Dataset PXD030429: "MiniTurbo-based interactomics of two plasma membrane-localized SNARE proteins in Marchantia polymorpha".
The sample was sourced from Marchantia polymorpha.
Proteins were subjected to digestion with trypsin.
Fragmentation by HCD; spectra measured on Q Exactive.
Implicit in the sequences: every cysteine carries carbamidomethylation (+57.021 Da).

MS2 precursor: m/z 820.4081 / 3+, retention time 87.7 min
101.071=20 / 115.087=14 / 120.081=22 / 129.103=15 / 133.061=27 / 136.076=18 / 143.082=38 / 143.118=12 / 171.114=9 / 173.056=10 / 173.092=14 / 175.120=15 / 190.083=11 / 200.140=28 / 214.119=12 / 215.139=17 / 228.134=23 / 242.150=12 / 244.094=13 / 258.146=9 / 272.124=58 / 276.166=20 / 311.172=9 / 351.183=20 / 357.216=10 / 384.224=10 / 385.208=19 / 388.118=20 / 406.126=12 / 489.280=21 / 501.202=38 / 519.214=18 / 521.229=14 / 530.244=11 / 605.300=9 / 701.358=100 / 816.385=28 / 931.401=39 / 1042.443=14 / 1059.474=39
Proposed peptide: AAEIYGLNVLADGIQDDPDNVTR
Est. probability: 99%
Alternatives: none
Calculated monoisotopic mass: 2458.1976 Da | Precursor error: +2.0 ppm | Intensity explained: 75% | Bonds covered: 11 of 22 | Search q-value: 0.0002 | Measured neutral mass: 2458.202 Da
What each peak is:
mz,ion
175.12,y1 +R
276.17,y2 +T
489.28,y4 +NV
701.36,y6 +PD
351.18,y6²⁺
816.39,y7 +D
931.40,y8 +D
1059.47,y9 +Q
530.24,y9²⁺
143.08,b2 +AA
272.12,b3 +E
385.21,b4 +I
605.30,b6 +YG
1042.44,y9-NH3
521.23,y9-H2O²⁺
115.09,a2
357.22,a4
143.12,GL-CO internal
171.11,GL internal
173.06,DG internal
200.14,LN-CO internal
214.12,NV internal
228.13,LN internal
242.15,IQ internal
244.09,QD internal
384.22,GLNV internal
101.07,imm(Q)
136.08,imm(Y)